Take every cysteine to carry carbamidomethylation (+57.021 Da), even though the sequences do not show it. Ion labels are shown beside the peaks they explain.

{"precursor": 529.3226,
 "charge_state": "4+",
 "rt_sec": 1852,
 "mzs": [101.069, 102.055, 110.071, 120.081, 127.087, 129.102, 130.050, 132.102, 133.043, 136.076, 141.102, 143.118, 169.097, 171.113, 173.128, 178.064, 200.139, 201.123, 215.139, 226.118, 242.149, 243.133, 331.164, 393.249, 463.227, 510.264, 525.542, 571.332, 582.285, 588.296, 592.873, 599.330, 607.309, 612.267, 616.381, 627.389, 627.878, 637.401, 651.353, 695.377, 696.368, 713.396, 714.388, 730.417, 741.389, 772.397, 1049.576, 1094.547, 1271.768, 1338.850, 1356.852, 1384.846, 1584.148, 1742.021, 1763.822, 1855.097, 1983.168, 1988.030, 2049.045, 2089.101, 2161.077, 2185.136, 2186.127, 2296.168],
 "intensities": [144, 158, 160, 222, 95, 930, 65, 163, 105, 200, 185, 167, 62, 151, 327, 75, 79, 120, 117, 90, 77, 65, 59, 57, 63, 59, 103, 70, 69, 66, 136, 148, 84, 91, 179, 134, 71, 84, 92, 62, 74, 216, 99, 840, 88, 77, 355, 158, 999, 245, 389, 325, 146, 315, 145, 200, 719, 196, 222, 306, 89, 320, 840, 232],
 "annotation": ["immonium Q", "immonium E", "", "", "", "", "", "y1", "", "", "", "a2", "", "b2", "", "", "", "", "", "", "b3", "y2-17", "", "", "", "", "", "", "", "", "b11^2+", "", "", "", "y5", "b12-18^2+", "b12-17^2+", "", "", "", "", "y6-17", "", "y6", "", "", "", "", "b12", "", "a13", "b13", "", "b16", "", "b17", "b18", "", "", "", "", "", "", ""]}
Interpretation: VAAKKTKKSLESINSRLQL (prob. 0.99)
PTMs: none
Molecular formula: C92H168N28O28
Share of listed intensity explained: 42%
Bond coverage: 9 of 18
From protein: Large ribosomal subunit protein eL30 (Rpl30, P62889)
Protein's organism: Mus musculus

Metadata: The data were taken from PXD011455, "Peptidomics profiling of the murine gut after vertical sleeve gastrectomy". The material is from Mus musculus. Sample conditions: extract: 80% acetonitrile supernatant, HLB solid phase extraction, reduced and alkylated peptides. Peptides analyzed as is, no protease digest. Instrument for these spectra: Q Exactive.